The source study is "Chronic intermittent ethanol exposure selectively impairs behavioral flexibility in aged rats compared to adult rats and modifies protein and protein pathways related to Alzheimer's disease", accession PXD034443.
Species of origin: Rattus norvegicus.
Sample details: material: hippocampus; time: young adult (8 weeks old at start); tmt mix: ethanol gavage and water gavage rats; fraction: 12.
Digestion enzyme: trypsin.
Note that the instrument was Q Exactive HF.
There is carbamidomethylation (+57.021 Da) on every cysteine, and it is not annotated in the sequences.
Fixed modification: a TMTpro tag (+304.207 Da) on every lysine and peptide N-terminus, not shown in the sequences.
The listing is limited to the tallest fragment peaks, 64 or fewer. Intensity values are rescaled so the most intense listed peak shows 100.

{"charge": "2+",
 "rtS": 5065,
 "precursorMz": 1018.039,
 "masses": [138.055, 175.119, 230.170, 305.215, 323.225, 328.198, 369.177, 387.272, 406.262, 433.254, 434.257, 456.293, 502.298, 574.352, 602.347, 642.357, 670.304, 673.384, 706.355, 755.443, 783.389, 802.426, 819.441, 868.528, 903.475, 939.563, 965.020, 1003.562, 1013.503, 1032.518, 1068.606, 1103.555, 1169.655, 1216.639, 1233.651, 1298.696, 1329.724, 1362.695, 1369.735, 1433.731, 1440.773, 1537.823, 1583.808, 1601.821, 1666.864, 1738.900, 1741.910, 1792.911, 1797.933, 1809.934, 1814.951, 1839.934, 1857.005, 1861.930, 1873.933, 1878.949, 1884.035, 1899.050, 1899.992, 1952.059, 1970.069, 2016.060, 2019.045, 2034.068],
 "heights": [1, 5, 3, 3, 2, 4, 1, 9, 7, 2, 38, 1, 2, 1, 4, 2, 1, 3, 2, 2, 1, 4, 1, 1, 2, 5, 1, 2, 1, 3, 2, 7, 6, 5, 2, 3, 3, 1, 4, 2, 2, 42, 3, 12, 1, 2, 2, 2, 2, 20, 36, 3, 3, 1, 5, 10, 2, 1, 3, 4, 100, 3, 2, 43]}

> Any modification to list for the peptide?
The answer is yes: oxidation on M12.

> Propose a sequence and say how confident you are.
EPAAETEALLGM(ox)DLVR
Assignment confidence: very strong

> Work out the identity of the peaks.
1537.82  y15-CH4SO
434.26  b1
1601.82  y15
387.27  y3
1103.56  b8
406.26  a1
1169.66  y11-CH4SO
1216.64  b9
175.12  y1
939.56  y9-CH4SO
1369.74  y13-CH4SO
802.43  b5
602.35  b3
1298.70  y12-CH4SO
673.38  b4
305.22  cleaved tag
1329.72  b10
1032.52  b7
1583.81  y15-H2O
1233.65  y11
642.36  y6-CH4SO
755.44  y7-CH4SO
1003.56  y9
1433.73  y13
1440.77  y14-CH4SO
1068.61  y10-CH4SO
502.30  y4
903.48  b6
706.36  y6
1362.70  y12
819.44  y7
574.35  a3
868.53  y8-CH4SO
369.18  internal-PAAE